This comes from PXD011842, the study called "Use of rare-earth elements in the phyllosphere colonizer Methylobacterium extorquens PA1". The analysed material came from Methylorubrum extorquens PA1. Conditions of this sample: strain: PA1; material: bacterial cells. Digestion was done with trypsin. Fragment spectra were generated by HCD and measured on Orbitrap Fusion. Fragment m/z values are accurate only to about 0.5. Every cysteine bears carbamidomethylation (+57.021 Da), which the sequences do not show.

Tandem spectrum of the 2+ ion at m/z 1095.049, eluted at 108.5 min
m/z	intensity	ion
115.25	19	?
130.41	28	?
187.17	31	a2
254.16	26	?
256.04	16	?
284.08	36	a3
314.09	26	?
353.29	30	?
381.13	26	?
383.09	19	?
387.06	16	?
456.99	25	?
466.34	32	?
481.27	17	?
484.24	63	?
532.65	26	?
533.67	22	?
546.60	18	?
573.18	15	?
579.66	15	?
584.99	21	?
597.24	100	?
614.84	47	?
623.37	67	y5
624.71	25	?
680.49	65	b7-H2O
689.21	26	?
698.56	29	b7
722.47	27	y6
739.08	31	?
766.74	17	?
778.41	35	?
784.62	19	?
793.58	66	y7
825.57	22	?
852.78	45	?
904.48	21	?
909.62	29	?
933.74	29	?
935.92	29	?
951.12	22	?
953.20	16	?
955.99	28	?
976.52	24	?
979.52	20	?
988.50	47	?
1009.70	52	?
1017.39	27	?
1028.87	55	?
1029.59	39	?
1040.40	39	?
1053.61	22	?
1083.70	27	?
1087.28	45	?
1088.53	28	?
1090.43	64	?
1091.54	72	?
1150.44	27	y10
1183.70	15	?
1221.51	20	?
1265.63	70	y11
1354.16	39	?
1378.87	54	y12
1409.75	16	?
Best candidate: TLPADSLILDLEDAVSMEEK
Conf.: good, 90%
Mods: none | Chemical formula: C94H157N21O36S | Theoretical neutral mass: 2188.0821 Da | Explained intensity: 22% | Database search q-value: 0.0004 | From protein: CoA ester lyase (BK022_19255, A0A1S1P2F1) | Protein positions: 26-45 | Residues the ladder does not order: T1-L7, L11-D13, S16-K20